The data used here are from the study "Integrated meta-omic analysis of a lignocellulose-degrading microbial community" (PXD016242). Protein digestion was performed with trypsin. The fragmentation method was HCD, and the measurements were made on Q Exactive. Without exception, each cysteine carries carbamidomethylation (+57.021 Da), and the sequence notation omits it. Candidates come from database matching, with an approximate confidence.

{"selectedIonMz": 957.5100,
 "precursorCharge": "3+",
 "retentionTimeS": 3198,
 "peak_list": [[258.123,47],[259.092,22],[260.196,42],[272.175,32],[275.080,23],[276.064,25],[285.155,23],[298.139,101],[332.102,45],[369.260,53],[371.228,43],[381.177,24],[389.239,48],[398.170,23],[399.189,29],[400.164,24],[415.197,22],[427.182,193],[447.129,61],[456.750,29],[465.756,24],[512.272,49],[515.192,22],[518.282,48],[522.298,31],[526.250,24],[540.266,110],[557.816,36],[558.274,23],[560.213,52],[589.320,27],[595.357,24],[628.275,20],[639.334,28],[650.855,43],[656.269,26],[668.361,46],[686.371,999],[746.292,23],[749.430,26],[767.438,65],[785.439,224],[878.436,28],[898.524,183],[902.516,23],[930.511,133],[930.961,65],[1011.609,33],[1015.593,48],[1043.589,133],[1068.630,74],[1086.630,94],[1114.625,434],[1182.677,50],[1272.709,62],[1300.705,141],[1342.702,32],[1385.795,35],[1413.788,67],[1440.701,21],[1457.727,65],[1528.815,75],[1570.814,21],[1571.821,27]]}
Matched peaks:
260.196 → y2
389.239 → y3
518.282 → y4
589.320 → y5
686.371 → y6
785.439 → y7
898.524 → y8
1011.609 → y9
1068.630 → y10
1182.677 → y11
1342.702 → y12
1457.727 → y13
1570.814 → y14
369.260 → b3
595.357 → b5
767.438 → b7
930.511 → b8
465.756 → b8 2+
1043.589 → b9
522.298 → b9 2+
1114.625 → b10
557.816 → b10 2+
1300.705 → b11
650.855 → b11 2+
1413.788 → b12
1528.815 → b13
371.228 → y3-H2O
668.361 → y6-H2O
1440.701 → y13-NH3
749.430 → b7-H2O
456.750 → b8-H2O 2+
1015.593 → a9
1086.630 → a10
1272.709 → a11
1385.795 → a12
258.123 → AW internal
259.092 → EE internal
275.080 → CN internal
276.064 → DC internal
285.155 → NGL internal
298.139 → PEA internal
332.102 → CNG internal
399.189 → PEAT internal
415.197 → WLD internal
427.182 → PAEE internal
447.129 → DCNG internal
540.266 → PAEEL internal
1571.821 → y14 iso1
Likeliest peptide: VIRPEATYLAWLDCNGLLVPAEELK
ID confidence: 99%
Also possible: -
Share of listed intensity explained: 90% | Backbone bonds with an ion: 19 of 24 | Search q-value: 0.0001 | Organism: Acetivibrio thermocellus | Observed mass: 2869.508 Da